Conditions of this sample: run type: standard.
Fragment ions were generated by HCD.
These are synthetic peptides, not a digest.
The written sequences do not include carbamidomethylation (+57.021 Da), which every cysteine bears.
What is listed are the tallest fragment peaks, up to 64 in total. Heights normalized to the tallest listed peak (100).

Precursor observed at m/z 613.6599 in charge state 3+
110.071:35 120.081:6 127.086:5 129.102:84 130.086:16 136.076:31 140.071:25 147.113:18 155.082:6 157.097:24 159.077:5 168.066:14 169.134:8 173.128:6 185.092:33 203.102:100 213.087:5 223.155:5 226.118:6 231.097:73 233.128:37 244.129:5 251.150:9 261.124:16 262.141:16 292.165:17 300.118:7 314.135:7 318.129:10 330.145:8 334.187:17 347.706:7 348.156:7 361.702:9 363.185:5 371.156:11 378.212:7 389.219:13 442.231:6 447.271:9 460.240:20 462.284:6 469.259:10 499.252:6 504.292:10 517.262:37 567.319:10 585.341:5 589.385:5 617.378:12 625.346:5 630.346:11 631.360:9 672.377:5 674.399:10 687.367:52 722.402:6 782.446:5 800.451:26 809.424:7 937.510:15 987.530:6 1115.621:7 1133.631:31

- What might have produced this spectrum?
  TESPYKPVHLGLGPTDK
How sure: 0.99
Alternatives: none

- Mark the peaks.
  147.113 is y1+, 262.141 is y2+, 363.185 is y3+, 460.240 is y4+, 517.262 is y5+, 630.346 is y6+, 687.367 is y7+, 800.451 is y8+, 937.510 is y9+, 469.259 is y9++, 1133.631 is y11+, 567.319 is y11++, 631.360 is y12++, 231.097 is b2+, 318.129 is b3+, 129.102 is y1-H2O+, 130.086 is y1-NH3+, 244.129 is y2-H2O+, 442.231 is y4-H2O+, 499.252 is y5-H2O+, 782.446 is y8-H2O+, 1115.621 is y11-H2O+, 213.087 is b2-H2O+, 300.118 is b3-H2O+, 203.102 is a2+, 127.086 is int(GP-CO), 155.082 is int(GP), 157.097 is int(SP-CO), 185.092 is int(SP), 223.155 is int(HL-CO), 233.128 is int(PY-CO), 251.150 is int(HL), 261.124 is int(PY), 292.165 is int(YK), 314.135 is int(ESP), 330.145 is int(SPY-H2O), 334.187 is int(PVH), 348.156 is int(SPY), 371.156 is int(GPTD), 389.219 is int(PYK), 447.271 is int(PVHL), 462.284 is int(KPVH), 504.292 is int(PVHLG), 585.341 is int(PYKPV), 617.378 is int(PVHLGL), 722.402 is int(PYKPVH), 110.071 is imm. H, 136.076 is imm. Y

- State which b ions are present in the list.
  b2 and b3.